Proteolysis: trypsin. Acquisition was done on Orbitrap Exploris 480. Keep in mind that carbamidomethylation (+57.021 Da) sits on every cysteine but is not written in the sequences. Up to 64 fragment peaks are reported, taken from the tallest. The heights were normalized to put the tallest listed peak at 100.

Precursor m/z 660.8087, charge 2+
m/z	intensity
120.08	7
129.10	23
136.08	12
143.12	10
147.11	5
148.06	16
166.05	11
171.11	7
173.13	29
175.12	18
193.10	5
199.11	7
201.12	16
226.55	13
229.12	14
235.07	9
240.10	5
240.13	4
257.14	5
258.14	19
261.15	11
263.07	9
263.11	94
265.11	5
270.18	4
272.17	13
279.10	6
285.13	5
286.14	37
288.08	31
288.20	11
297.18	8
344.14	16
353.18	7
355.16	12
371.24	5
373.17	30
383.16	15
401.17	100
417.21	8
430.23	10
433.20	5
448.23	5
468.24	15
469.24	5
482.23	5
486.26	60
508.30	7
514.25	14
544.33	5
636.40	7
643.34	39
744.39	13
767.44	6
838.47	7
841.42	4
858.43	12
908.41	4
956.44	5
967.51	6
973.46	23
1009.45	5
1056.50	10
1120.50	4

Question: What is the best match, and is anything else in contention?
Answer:
* SLM(ox)DNTPEEIR	confident, 99%

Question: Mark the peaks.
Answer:
643.34  y5
173.13  a2
973.46  y8
175.12  y1
201.12  b2
744.39  y6
858.43  y7
288.20  y2
1056.50  y9-64
1120.50  y9

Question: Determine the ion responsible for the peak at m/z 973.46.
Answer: The peak at m/z 973.46 belongs to y8, i.e. the last 8 residues (DNTPEEIR), charge 1+.

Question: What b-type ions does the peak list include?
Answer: b2.